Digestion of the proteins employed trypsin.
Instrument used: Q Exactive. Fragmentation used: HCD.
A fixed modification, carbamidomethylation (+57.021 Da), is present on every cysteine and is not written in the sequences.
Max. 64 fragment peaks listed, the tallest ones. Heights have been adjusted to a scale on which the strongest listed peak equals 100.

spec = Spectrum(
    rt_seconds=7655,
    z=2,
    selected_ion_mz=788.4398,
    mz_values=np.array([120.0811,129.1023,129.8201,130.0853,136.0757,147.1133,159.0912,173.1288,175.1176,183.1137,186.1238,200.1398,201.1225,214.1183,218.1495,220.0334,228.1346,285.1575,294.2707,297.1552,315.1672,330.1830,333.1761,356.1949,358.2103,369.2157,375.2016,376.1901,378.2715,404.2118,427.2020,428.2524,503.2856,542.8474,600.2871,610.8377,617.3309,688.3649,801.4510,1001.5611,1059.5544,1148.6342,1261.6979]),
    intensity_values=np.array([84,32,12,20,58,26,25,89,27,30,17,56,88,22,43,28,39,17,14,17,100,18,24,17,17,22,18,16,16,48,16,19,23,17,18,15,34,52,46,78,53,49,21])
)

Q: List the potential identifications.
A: SLNLFSLLANVADAK
Conf.: firm, 99%
Alternatives: none in contention

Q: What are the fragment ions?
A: imm F (120.0811); y1-H2O (129.1023); y1-NH3 (130.0853); y1 (147.1133); a2 (173.1288); b2-H2O (183.1137); internal NV-CO (186.1238); y2-H2O (200.1398); b2 (201.1225); internal NV (214.1183); y2 (218.1495); internal LN (228.1346); internal ANV (285.1575); b3-H2O (297.1552); b3 (315.1672); y3 (333.1761); internal ANVA (356.1949); internal NLF (375.2016); y4 (404.2118); b4 (428.2524); y5 (503.2856); y6-NH3 (600.2871); y6 (617.3309); y7 (688.3649); y8 (801.4510); y10 (1001.5611); y11 (1148.6342); y12 (1261.6979)